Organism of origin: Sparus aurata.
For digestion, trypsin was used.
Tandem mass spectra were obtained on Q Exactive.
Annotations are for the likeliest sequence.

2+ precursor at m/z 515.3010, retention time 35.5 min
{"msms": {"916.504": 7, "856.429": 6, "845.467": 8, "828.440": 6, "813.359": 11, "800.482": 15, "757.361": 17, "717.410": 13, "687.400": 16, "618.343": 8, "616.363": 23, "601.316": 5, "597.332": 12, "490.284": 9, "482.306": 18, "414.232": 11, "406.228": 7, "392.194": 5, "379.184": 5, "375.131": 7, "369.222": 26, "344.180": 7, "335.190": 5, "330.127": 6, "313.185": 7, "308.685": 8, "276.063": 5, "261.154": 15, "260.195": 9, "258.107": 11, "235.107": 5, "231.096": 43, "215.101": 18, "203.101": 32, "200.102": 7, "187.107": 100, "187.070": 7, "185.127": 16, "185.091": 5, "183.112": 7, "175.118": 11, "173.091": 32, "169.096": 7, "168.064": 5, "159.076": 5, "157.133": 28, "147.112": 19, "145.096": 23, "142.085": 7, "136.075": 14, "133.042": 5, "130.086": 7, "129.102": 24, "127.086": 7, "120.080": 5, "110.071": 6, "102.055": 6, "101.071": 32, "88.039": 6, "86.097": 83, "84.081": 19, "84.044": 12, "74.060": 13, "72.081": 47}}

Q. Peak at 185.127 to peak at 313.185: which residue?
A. Spacing 128.058 -> glutamine (Q), residue mass 128.059.

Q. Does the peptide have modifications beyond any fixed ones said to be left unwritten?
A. No, none.

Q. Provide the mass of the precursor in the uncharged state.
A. 1028.587 Da, from (m/z − 1.00728) × 2.

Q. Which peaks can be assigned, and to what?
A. 72.081 -> immonium V, 74.060 -> immonium T, 84.044 -> immonium E-H2O, 84.081 -> immonium K-NH3, 86.097 -> immonium L/I, 101.071 -> immonium Q, 102.055 -> immonium E, 129.102 -> y1-H2O+, 130.086 -> y1-NH3+, 147.112 -> y1+, 157.133 -> a2+, 185.127 -> b2+, 260.195 -> y2+, 313.185 -> b3+, 414.232 -> y7-H2O++, 490.284 -> y4+, 601.316 -> y5-NH3+, 618.343 -> y5+, 717.410 -> y6+, 828.440 -> y7-NH3+, 845.467 -> y7+, 916.504 -> y8+

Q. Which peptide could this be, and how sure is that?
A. LAQVQTELK
Reliability: secure
Alternatives: none found
Probable second peptide in the scan: TEIAPIATSK, 2+, precursor 515.79. Ions: 231.096 -> b2+, 335.190 -> y3+, 344.180 -> b3+, 406.228 -> y4+, 616.363 -> y6+, 687.400 -> y7+, 800.482 -> y8+